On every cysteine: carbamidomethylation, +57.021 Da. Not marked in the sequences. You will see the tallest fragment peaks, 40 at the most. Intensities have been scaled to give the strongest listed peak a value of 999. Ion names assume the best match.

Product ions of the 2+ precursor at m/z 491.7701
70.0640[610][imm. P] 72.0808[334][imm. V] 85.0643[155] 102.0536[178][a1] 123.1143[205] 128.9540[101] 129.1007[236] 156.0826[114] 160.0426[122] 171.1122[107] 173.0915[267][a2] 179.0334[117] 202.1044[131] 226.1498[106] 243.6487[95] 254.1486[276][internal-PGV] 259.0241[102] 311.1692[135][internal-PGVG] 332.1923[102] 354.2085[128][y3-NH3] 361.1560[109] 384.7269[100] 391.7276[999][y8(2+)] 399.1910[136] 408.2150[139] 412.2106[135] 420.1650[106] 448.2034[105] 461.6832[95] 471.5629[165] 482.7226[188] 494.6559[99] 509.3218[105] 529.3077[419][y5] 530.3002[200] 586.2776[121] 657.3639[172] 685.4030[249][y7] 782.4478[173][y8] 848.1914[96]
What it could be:
* EAPGVGTPVR [90%]
From protein: Arginase (speB, I3R530); Measured neutral mass: 981.526 Da; Order not shown by the fragments: E1-A2, G4-V5, G6-R10

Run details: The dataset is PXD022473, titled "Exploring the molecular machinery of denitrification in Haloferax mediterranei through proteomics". Sample source (organism): Haloferax mediterranei ATCC 33500. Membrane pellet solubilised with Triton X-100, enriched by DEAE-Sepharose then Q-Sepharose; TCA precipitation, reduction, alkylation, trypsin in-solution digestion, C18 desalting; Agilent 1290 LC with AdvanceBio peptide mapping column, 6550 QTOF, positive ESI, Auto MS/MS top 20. Sample conditions: strain: R-4 (ATCC 33500); material: membrane fraction (detergent micelles); genotype: wild type; treatment: anaerobic with 50 mM nitrate (denitrifying); time: 6 days anaerobic incubation; medium: 20% salt water with 0.5% yeast extract; extract: Triton X-100 solubilised membrane proteins; method: reversed-phase peptide LC, positive ESI QTOF, Auto MS/MS. Protein cleavage by trypsin. Fragmentation = CID.